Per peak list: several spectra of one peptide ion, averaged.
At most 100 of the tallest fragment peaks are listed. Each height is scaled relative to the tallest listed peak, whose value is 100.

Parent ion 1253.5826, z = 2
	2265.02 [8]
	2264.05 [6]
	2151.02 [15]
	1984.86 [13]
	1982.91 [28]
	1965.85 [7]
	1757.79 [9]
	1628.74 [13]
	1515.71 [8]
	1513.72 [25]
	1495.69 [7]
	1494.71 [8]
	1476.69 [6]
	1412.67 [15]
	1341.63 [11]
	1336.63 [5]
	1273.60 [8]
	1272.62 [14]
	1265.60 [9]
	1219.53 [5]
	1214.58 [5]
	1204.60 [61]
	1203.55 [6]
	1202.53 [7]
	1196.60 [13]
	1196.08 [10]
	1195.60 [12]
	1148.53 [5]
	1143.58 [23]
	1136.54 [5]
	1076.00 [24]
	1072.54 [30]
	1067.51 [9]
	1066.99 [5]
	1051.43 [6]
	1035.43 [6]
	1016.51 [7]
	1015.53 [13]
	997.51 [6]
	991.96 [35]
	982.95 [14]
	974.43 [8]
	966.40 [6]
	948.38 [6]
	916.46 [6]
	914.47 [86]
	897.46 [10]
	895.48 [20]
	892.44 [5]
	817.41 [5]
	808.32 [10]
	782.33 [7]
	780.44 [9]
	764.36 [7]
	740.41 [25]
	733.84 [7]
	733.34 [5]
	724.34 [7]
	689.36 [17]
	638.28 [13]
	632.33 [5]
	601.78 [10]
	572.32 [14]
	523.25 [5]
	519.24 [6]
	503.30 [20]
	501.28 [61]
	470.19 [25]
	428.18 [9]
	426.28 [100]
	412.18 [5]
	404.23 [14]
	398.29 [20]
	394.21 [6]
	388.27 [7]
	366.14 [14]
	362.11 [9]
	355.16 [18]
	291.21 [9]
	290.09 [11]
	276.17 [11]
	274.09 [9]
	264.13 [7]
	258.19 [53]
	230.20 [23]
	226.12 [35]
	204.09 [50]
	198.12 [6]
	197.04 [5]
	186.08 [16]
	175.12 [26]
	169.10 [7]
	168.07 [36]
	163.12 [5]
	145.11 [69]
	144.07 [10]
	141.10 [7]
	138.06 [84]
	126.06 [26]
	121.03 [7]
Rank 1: [+144.1021]-LPAPQEDTAS[+79.9663]EAGTPQGEVQTR
ID confidence: 0.98
Formula: C98[13C]3H165N29[15N]O42P
Protein match: RNA-binding protein Raly (Raly, Q64012)
Organism: Mus musculus
Order taken from the database: P2-A3, P4-E6, T8-S10
Peaks accounted for: 141.10 -> internal-PA-CO, 145.11 -> whole tag, 169.10 -> internal-PA, 175.12 -> y1, 198.12 -> internal-PQ-CO, 226.12 -> internal-PQ, 230.20 -> a1, 258.19 -> b1, 276.17 -> y2, 355.16 -> internal-PQE, 394.21 -> internal-PAPQ, 398.29 -> a3, 404.23 -> y3, 412.18 -> internal-PQGE, 426.28 -> b3, 470.19 -> internal-PQED, 503.30 -> y4, 523.25 -> internal-PAPQE, 632.33 -> y5, 638.28 -> internal-PAPQED, 689.36 -> y6, 780.44 -> b6, 817.41 -> y7, 895.48 -> b7, 897.46 -> y8-NH3, 914.47 -> y8, 991.96 -> y19-H3PO4++, 997.51 -> y9-H2O, 1015.53 -> y9, 1072.54 -> y10, 1076.00 -> y21-H3PO4++, 1143.58 -> y11, 1204.60 -> precursor-H3PO4++, 1265.60 -> b11-H3PO4, 1272.62 -> y12, 1273.60 -> y12 isotope, 1336.63 -> b12-H3PO4, 1341.63 -> y13-H3PO4, 1412.67 -> y14-H3PO4, 1494.71 -> b14-H3PO4, 1495.69 -> b14-H3PO4 isotope, 1513.72 -> y15-H3PO4, 1628.74 -> y16-H3PO4, 1757.79 -> y17-H3PO4, 1965.85 -> y18-H2O, 1982.91 -> y19-H3PO4, 2151.02 -> y21-H3PO4

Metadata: Organism of origin: Mus musculus. The fragmentation method was HCD.